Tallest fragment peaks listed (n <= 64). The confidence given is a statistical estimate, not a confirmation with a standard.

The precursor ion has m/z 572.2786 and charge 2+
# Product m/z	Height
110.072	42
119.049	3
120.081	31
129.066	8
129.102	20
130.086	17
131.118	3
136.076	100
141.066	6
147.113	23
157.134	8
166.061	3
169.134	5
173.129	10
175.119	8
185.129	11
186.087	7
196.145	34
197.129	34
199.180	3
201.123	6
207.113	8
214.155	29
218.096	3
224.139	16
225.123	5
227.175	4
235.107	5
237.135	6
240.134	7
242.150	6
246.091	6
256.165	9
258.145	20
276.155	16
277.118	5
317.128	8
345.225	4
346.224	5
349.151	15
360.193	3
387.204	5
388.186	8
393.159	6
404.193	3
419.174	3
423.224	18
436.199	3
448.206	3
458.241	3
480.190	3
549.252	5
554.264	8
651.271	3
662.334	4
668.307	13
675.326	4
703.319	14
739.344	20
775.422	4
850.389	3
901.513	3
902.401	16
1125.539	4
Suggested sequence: QLYANMFEK
How sure: almost certain
Modified residues: none | Formula: C52H78N12O15S | Error: -0.3 ppm | Intensity explained: 64% | Bonds covered: 7 of 8 | Taxon: Spodoptera frugiperda
Annotated peaks: Imm-Y 136.08, Imm-F 120.08, a2 214.16, y1 147.11, y6 739.34, y1-H2O 129.10, y2-H2O 258.15, y3 423.22, y1-NH3 130.09, y2 276.16, b2-H2O 224.14, y7 902.40, internal YAN 349.15, b6-H2O 703.32, y5 668.31, internal YA-CO 207.11, internal ANM 317.13, y4 554.26, b3-NH3 388.19, internal AN 186.09, b2 242.15, internal NM 246.09, internal NMF 393.16, b2-NH3 225.12, internal FE 277.12, b3-H2O 387.20, internal YA 235.11, b7-H2O 850.39, internal NM-CO 218.10, b4-H2O 458.24, internal YANM 480.19

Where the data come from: The study's record names Spodoptera frugiperda and Trichoplusia ni. Sample details: strain: Sf21; material: cells; extract: tryptic peptides, high pH reversed-phase prefractionated; method: MaxQuant Andromeda peak list, HCD FTMS. The peptides result from digestion with trypsin. Where isotope peaks gave a fragment's charge, it was converted to its singly charged m/z.